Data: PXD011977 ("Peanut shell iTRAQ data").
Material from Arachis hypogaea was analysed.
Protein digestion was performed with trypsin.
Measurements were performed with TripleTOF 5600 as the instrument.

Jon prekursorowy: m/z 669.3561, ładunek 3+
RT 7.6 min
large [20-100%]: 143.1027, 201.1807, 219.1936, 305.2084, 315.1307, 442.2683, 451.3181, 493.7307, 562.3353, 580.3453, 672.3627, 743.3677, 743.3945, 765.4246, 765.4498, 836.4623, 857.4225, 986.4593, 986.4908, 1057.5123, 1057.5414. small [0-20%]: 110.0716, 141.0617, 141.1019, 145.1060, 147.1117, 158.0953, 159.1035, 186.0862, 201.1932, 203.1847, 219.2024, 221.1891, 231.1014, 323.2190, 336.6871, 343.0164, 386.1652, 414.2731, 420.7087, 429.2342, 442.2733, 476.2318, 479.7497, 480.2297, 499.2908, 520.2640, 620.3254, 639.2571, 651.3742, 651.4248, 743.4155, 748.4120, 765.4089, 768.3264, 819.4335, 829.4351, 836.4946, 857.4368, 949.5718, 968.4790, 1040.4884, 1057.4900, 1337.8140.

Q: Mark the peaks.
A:
mz,ion
451.3181,y(1)
765.4498,y(4)
836.4623,y(5)
949.5718,y(6)
442.2733,b(1)
672.3627,b(3)
336.6871,b(3)++
743.3945,b(4)
857.4368,b(5)
986.4908,b(6)
1057.5123,b(7)
748.4120,y(4)-NH3
420.7087,b(5)-NH3++
968.4790,b(6)-H2O
1040.4884,b(7)-NH3
520.2640,b(7)-H2O++
414.2731,a(1)
315.1307,internal-EAN
386.1652,internal-ANEA
110.0716,immonium H

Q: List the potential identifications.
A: [+304.2054]-HTEANEALANAEK[+304.2054]
Conf.: high
Other candidates: -